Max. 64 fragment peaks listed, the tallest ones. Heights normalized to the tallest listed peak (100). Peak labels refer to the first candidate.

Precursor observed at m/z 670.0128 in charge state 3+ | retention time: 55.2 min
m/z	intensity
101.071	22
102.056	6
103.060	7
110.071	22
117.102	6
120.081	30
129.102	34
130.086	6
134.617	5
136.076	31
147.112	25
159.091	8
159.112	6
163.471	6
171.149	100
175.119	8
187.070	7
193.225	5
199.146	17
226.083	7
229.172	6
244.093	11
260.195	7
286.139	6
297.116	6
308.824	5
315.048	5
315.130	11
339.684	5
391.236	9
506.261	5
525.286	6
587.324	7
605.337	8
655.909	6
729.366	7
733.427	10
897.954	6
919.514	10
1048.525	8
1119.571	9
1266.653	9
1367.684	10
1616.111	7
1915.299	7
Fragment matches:
ion	m/z
y(1)	147.112
y(2)	260.195
y(3)	391.236
y(4)	506.261
y(5)	605.337
y(6)	733.427
y(7)	919.514
y(9)	1119.571
y(10)	1266.653
y(11)	1367.684
b(2)	199.146
y(1)-18	129.102
y(1)-17	130.086
y(5)-18	587.324
a(2)	171.149
int(DA)	187.070
int(QD)	244.093
int(QDA)	315.130
imm(Q)	101.071
imm(E)	102.056
imm(F)	120.081
imm(W)	159.091
Best hit: VVQDAQTFAEWKVDMLK, 0.99
PTMs: none
Elemental formula: C91H142N22O27S
Monoisotopic mass: 2007.0135 Da
Mass error: +1.5 ppm
Explained intensity: 67%
Measured neutral mass: 2007.017 Da
Stretches of unproven order: Q3-Q6, A9-E10

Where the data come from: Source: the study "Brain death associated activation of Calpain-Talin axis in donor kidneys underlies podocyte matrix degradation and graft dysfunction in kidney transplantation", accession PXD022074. Material from Homo sapiens was analysed. Sample conditions: run type: fraction series; material: kidney cortex biopsy, pooled; fraction: gel slice 14. Protease: trypsin. Instrument used: Q Exactive HF.